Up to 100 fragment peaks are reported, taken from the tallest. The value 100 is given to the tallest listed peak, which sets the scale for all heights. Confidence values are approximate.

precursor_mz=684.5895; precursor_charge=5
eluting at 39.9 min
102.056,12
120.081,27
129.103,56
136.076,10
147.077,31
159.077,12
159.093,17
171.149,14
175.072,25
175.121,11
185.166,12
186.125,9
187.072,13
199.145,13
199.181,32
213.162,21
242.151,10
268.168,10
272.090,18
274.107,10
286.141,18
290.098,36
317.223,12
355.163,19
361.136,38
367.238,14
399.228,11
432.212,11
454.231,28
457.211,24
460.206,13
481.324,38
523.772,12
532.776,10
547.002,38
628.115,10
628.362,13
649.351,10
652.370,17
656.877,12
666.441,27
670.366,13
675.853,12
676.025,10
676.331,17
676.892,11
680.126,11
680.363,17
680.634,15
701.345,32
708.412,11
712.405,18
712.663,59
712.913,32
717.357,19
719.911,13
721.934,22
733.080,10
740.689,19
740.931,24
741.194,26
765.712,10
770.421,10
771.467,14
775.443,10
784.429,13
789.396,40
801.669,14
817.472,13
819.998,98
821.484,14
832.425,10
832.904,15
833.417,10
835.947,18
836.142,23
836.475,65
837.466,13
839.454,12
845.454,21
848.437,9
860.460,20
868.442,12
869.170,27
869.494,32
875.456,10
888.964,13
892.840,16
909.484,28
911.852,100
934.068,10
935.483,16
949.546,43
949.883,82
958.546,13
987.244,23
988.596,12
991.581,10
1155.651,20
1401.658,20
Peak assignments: 175.121 = y1 +R | 721.934 = y13 2+ | 771.467 = y14 2+ +V | 819.998 = y15 2+ +P | 547.002 = y15 3+ | 836.142 = y23 3+ | 869.170 = y24 3+ +V | 892.840 = y25 3+ +A | 911.852 = y26 3+ +G | 949.546 = y27 3+ +L | 987.244 = y28 3+ +L | 175.072 = b2 +SS | 290.098 = b3 +D | 361.136 = b4 +A | 460.206 = b5 +V | 272.090 = b3-H2O | 147.077 = a2 | 432.212 = a5 | 242.151 = int. LGA | 286.141 = int. DAV | 355.163 = int. PEAG | 399.228 = int. DAVL | 102.056 = Imm-E | 159.093 = Imm-W | 836.475 = y23 3+ iso1 | 949.883 = y27 3+ iso1
Sequences that fit:
1) SSDAVLLGAVGGPKWDNLPVHLRPEAGALLPLR (0.90)
Mods: none | Formula: C155H252N44O43 | Precursor mass error: +6.6 ppm | Intensity explained: 39% | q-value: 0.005 | Protein: 3-isopropylmalate dehydrogenase (leuB, A0A1M6E4N2)

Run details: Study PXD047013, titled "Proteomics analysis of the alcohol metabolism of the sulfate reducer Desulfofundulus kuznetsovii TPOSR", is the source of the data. Organism(s): Desulfofundulus sp. TPOSR. Conditions of this sample: strain: TPOSR (DSM 110707); genome: GCF_011393055.1; material: cells; treatment: lactate (20 mM) as electron donor; time: mid-exponential phase. Proteolytic enzyme: trypsin. Instrument used: Orbitrap Exploris 480. Fragmentation used: HCD.